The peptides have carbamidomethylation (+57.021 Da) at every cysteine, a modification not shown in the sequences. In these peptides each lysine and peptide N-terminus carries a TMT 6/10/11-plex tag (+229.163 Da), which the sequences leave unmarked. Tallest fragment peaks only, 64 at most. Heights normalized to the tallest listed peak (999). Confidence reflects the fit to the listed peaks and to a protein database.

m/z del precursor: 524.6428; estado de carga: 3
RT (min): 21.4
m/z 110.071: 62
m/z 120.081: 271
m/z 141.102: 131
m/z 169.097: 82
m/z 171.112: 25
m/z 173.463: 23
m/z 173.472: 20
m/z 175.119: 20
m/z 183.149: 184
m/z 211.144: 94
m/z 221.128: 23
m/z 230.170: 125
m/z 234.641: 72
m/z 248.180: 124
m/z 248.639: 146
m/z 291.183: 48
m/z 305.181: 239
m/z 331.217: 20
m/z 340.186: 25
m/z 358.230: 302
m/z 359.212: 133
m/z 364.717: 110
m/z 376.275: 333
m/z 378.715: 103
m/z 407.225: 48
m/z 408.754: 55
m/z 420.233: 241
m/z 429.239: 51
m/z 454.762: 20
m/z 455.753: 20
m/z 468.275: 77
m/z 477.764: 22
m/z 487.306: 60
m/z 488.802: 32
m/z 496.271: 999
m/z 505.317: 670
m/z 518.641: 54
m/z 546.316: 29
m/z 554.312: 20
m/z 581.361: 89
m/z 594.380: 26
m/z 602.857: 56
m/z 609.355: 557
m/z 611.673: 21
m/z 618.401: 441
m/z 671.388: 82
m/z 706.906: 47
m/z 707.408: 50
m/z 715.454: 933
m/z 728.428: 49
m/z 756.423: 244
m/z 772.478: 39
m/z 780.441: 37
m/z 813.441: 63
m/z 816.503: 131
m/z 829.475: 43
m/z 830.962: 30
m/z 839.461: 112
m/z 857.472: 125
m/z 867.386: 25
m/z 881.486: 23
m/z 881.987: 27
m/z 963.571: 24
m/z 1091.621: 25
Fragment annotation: 376.275: y1 +K, 505.317: y2 +E, 618.401: y3 +L, 715.454: y4 +P, 358.230: y4^2, 816.503: y5 +T, 408.754: y5^2, 963.571: y6 +F, 359.212: b1 +E, 496.271: b2 +H, 248.639: b2^2, 609.355: b3 +L, 305.181: b3^2, 756.423: b4 +F, 378.715: b4^2, 857.472: b5 +T, 429.239: b5^2, 477.764: b6^2 +P, 487.306: y2-H2O, 839.461: b5-H2O, 420.233: b5-H2O^2, 331.217: a1, 468.275: a2, 581.361: a3, 728.428: a4, 829.475: a5, 518.641: precursor-H2O^3, 183.149: PL-CO internal, 211.144: PL internal, 340.186: PLE internal, 110.071: Imm-H, 120.081: Imm-F, 230.170: whole tag
Peptide matches: {"EHLFTPLEK": 0.99}
Modified residues: only the fixed ones
Formula: C68[13C]8H120N14[15N]2O19
Calculated mass: 1570.9125 Da
Backbone bonds with an ion: 8 of 8
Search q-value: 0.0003
Species: Chaetomium thermophilum
Observed mass: 1570.907 Da

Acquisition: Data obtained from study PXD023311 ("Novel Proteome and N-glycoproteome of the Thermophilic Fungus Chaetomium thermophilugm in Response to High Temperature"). The sample under study is from Thermochaetoides thermophila. Experimental condition: strain: CGMCC 3.17990; material: mycelium; medium: CCM medium; time: 3 days growth; temperature: 30, 50 and 55 °C mixed in one TMT set; fraction: 4. The protease used was trypsin. Fragmentation: HCD; instrument: Q Exactive Plus.